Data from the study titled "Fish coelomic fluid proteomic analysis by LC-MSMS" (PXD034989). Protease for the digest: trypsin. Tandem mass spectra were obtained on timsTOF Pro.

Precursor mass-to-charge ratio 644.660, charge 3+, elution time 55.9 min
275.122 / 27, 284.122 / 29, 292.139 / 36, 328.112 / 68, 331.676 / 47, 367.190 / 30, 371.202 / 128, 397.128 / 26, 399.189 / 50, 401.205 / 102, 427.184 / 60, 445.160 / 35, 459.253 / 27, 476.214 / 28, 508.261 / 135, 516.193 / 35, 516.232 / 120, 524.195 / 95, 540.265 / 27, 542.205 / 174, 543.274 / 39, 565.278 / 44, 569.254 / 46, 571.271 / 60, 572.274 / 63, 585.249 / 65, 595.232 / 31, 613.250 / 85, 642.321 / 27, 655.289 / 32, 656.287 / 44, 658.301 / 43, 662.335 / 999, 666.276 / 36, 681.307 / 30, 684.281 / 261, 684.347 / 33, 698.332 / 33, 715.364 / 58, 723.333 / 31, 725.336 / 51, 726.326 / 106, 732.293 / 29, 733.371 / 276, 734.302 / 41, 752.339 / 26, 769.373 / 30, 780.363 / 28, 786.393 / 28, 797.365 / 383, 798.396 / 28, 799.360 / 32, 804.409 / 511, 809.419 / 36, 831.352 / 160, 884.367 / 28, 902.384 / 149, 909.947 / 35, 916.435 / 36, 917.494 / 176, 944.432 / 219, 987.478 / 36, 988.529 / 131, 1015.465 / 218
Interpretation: IPDDVDAAFAIAAPGHHSK - firm
Modifications: none
Formula: C86H130N24O27
Monoisotopic mass: 1930.9537 Da
Matched intensity: 68%
Observed mass: 1930.958 Da
Explained peaks:
mz,ion
275.122,internal-HH
292.139,internal-PGH
328.112,internal-PDD
367.190,y7++
371.202,y3
427.184,internal-PDDV
459.253,y9++
508.261,y4
516.232,internal-PGHHS
540.265,b5
542.205,internal-PDDVD
565.278,y5
655.289,b6
662.335,y6
698.332,a7
715.364,y7-H2O
726.326,b7
733.371,y7
769.373,a8
786.393,y8-H2O
797.365,b8
804.409,y8
909.947,y18++
916.435,a9
917.494,y9
944.432,b9
987.478,a10
988.529,y10
1015.465,b10